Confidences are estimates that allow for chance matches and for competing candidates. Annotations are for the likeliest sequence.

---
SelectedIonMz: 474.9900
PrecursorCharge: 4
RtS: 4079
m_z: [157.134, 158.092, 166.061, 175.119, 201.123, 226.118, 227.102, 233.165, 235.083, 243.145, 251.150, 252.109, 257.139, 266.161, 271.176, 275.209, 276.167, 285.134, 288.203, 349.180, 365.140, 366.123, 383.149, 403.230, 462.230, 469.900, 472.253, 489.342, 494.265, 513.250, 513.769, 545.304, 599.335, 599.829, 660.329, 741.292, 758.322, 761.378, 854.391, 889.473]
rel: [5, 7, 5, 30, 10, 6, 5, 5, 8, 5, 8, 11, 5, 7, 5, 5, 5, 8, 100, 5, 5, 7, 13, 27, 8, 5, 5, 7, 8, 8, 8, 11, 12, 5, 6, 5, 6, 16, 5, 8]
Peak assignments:
* 158.092 = y1-NH3
* 175.119 = y1
* 251.150 = IH internal
* 252.109 = NH internal
* 257.139 = HF-CO internal
* 266.161 = HK internal
* 271.176 = y2-NH3
* 285.134 = HF internal
* 288.203 = y2
* 365.140 = b3-H2O
* 366.123 = b3-NH3
* 383.149 = b3
* 403.230 = y3
* 513.769 = y9 2+
* 545.304 = y5
* 660.329 = y6
* 758.322 = b6
* 761.378 = y7
* 854.391 = b7-NH3
* 889.473 = y8
Candidates:
* MNHFLDIHKTDAADLR [near certain, 99%]
Cleavages seen: 10 of 15; Precursor neutral mass: 1895.931 Da

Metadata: Organisms in this study: Alteromonas macleodii and Ruegeria pomeroyi DSS-3. Cleavage enzyme: trypsin. Spectra from Orbitrap Fusion.